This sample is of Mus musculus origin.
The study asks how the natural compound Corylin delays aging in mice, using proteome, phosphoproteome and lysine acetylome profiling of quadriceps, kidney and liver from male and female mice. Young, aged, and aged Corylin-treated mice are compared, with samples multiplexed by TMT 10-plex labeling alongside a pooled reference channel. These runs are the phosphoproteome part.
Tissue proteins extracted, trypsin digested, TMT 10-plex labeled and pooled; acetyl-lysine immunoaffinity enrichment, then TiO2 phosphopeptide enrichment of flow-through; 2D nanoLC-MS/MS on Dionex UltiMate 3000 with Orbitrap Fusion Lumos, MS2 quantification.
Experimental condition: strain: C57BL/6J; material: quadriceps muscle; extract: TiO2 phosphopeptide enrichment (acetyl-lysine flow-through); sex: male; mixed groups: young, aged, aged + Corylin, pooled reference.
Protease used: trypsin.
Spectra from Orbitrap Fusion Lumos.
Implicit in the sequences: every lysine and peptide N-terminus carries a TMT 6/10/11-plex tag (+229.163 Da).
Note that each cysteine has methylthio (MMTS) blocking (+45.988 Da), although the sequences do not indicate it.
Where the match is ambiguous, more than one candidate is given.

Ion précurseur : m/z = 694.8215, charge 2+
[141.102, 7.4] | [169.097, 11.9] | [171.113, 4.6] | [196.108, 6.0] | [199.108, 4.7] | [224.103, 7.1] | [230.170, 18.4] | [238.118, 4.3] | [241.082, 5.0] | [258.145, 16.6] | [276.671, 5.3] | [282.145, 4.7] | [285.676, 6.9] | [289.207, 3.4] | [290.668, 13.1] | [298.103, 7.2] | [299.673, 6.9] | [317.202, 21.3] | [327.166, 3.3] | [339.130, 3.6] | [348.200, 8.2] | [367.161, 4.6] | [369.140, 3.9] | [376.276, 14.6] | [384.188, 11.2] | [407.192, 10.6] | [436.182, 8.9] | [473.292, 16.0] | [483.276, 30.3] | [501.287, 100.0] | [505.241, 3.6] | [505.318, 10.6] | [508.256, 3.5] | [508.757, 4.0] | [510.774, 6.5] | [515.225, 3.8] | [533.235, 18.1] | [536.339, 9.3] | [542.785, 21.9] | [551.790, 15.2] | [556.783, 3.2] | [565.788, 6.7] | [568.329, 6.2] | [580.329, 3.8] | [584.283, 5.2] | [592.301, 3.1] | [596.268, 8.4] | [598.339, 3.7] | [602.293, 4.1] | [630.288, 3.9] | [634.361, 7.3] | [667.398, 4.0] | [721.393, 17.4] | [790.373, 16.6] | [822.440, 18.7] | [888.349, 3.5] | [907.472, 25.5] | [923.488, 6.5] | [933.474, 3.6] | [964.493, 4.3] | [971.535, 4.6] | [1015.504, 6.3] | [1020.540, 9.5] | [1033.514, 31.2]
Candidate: SPSPPPDGS(ph)PAA
How sure: 0.99
PTMs: phosphorylation on S9
Elemental formula: C54[13C]4H91N13[15N]O23P
Precursor mass error: +4.4 ppm
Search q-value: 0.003
Protein match: Myc box-dependent-interacting protein 1 (Bin1, O08539)
Species: Mus musculus
Measured neutral mass: 1387.628 Da
Specificity: one end was not made by the enzyme
Residues the ladder does not order: P2-S3, P5-D7, P10-A12
Assigned peaks: 141.102 (PA-CO internal) | 169.097 (PA internal) | 230.170 (intact tag) | 258.145 (y3) | 282.145 (PSP internal) | 289.207 (a1) | 317.202 (b1) | 327.166 (y4-H3PO4) | 367.161 (PPDG internal) | 384.188 (y5-H3PO4) | 407.192 (PPPD internal) | 473.292 (a3) | 483.276 (b3-H2O) | 501.287 (b3) | 580.329 (b4-H2O) | 596.268 (y7-H3PO4) | 598.339 (b4) | 790.373 (y9-H3PO4) | 888.349 (y9) | 907.472 (b7) | 964.493 (b8) | 1033.514 (b9-H3PO4)